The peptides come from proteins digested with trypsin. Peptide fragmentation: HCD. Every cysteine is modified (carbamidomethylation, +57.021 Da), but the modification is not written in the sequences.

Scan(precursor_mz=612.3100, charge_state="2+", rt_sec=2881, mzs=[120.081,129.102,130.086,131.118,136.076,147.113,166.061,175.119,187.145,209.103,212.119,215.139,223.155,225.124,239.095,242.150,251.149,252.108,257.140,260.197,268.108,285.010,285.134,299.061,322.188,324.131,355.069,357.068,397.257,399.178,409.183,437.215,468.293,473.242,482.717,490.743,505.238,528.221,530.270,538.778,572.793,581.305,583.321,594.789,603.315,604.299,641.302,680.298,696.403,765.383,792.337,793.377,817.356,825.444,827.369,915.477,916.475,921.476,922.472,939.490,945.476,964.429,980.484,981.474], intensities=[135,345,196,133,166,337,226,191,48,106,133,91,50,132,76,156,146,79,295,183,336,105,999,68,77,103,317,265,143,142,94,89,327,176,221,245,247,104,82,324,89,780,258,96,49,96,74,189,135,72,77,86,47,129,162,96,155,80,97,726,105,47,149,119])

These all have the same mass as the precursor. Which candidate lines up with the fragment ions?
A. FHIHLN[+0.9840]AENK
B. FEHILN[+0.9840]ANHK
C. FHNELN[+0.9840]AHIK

Option C: FHNELN[+0.9840]AHIK.

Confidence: near certain, 99%
Fragment matches:
147.113  y1
260.197  y2
397.257  y3
468.293  y4
583.321  y5
696.403  y6
825.444  y7
939.490  y8
538.778  y9²⁺
285.134  b2
399.178  b3
528.221  b4
641.302  b5
827.369  b7
964.429  b8
482.717  b8²⁺
129.102  y1-H2O
130.086  y1-NH3
921.476  y8-H2O
530.270  y9-NH3²⁺
257.140  a2
209.103  int(AH)
223.155  int(HI-CO)
251.149  int(HI)
252.108  int(HN)
322.188  int(AHI)
324.131  int(N[+0.9840]AH)
437.215  int(LN[+0.9840]AH)
120.081  Imm-F